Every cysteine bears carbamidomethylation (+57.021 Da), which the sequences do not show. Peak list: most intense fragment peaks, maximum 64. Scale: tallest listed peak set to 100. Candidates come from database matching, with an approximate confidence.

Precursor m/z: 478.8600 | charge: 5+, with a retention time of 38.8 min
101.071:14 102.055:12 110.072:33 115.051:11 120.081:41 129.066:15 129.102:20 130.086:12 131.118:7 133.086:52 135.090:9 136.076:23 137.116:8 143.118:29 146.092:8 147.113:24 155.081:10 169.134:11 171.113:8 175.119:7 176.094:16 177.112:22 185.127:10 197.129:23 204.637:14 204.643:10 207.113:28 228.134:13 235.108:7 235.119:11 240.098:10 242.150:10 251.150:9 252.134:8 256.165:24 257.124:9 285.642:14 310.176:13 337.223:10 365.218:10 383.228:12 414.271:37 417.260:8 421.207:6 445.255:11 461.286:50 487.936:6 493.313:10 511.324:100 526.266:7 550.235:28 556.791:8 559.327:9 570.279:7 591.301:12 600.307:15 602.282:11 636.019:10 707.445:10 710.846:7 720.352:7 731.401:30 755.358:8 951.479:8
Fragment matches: y1 +K = 147.113; y4 +PGI = 414.271; y5 +P = 511.324; y5(2+) = 256.165; y7 +PV = 707.445; y15(2+) = 731.401; y15(3+) = 487.936; y19(3+) = 636.019; b2 +GG = 115.051; b3 +L = 228.134; y1-H2O = 129.102; y1-NH3 = 130.086; internal PPG = 252.134; internal PPGI = 365.218; internal PPHL = 445.255; immonium Q = 101.071; immonium H = 110.072
Ranked matches:
1) GGLQ(deam)QPPHLPAGPHAHSPVPPGIK | tentative, 45%
2) GGLQQ(deam)PPHLPAGPHAHSPVPPGIK | doubtful, 35%
3) GGLQQPPHLPAGPHAHSPVPPGIK as its M+1 isotope | doubtful, 10%
Protein: RNA-binding protein 33 (RBM33, Q96EV2)

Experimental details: This sample is of Homo sapiens origin. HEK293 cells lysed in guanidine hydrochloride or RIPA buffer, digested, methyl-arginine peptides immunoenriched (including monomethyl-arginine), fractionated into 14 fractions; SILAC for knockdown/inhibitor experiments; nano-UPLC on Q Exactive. The sample: strain: HEK293; material: cells; method: SILAC labelling; fraction: 09. Digestion of the proteins employed trypsin. Precursors were fragmented using HCD.